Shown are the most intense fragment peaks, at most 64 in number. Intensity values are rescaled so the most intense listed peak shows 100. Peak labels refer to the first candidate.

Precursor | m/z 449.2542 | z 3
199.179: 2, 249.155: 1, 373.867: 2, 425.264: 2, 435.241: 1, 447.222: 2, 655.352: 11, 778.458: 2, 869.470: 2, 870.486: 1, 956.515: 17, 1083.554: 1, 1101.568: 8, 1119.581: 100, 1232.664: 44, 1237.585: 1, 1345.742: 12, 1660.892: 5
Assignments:
425.264: y3
655.352: y5
435.241: y6²⁺
956.515: y7
1119.581: y8
373.867: y8³⁺
1232.664: y9
1101.568: y8-H2O
199.179: a2
1345.742: precursor
Proposed peptide: ILYSK(hib)TEHLR
Reliability: 90%
Precursor error: +0.5 ppm
Backbone bonds with an ion: 6 of 9
Source protein: Proteasome activator complex subunit 4 (Psme4, Q5SSW2)
Neutral mass: 1344.741 Da

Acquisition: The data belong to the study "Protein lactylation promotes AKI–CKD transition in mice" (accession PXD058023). The sample analysed here came from Mus musculus. Recorded for this sample: material: kidney. Digestion was done with trypsin. Data were collected on timsTOF Pro. These are deconvoluted peaks, so an ion of higher charge, the precursor included, can appear at its 1+ m/z.